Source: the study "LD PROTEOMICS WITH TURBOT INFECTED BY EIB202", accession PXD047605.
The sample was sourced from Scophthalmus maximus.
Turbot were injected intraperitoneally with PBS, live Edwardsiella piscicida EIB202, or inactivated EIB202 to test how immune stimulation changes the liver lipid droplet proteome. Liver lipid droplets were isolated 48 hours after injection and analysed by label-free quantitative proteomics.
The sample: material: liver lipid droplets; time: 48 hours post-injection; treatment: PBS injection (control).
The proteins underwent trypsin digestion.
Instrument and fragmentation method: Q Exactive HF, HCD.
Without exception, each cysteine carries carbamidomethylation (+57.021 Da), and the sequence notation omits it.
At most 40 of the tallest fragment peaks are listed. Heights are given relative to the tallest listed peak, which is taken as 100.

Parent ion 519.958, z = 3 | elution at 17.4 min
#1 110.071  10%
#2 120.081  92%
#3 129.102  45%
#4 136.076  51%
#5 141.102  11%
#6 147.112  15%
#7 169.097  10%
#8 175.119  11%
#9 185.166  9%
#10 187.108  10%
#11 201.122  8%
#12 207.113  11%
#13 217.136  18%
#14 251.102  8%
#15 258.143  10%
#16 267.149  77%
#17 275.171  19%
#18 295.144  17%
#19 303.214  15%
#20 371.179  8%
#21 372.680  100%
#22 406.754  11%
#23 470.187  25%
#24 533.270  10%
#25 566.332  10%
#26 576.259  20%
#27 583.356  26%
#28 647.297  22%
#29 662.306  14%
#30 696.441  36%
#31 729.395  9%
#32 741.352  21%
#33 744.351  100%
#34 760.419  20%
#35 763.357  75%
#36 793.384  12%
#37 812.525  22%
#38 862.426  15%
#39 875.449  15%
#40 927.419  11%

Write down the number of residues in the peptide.
The peptide is 14 residues long.

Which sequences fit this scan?
1. KGVAINLVTEDDKR: 99%

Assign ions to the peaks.
b(2)-17 at 169.097; y(1) at 175.119; y(2) at 303.214; y(4) at 533.270; b(6)-17 at 566.332; b(6) at 583.356; y(5) at 662.306; b(7) at 696.441; y(6) at 763.357; y(7) at 862.426

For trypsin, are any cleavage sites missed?
missed=2; after K1 and K13.

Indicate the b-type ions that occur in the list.
b6 and b7.

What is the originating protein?
RNA helicase (LOC118303936, A0A8D3DD57), residues 402 to 415; it is shared, with other genes numbering 1.